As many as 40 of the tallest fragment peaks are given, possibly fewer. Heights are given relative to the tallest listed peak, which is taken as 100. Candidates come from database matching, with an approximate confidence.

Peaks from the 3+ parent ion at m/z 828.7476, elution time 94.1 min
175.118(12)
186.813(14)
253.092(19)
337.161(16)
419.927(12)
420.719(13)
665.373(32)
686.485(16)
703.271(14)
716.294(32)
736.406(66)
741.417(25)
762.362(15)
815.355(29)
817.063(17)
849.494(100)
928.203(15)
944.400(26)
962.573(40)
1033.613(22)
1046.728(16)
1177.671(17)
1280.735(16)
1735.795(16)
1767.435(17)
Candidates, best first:
  AQHDTYVEFDTGSAILAFNTRK	probable
Mods: none; Elemental formula: C110H166N30O36; Theoretical neutral mass: 2483.2081 Da; Precursor error: +5.2 ppm; Share of listed intensity explained: 65%; Organism: Bacillus atrophaeus
Peak assignments: 665.373 y5, 736.406 y6, 849.494 y7, 962.573 y8, 1033.613 y9, 1177.671 y11, 337.161 b3, 716.294 b6, 815.355 b7, 944.400 b8, 253.092 internal HD

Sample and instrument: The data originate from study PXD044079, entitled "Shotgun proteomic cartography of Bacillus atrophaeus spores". The analysed material came from Bacillus atrophaeus ATCC 9372. Sample conditions: strain: ATCC 9372; material: spores; extract: SDS-PAGE single band, trypsin digest. The proteins were cleaved with trypsin. Note that the instrument was Q Exactive HF.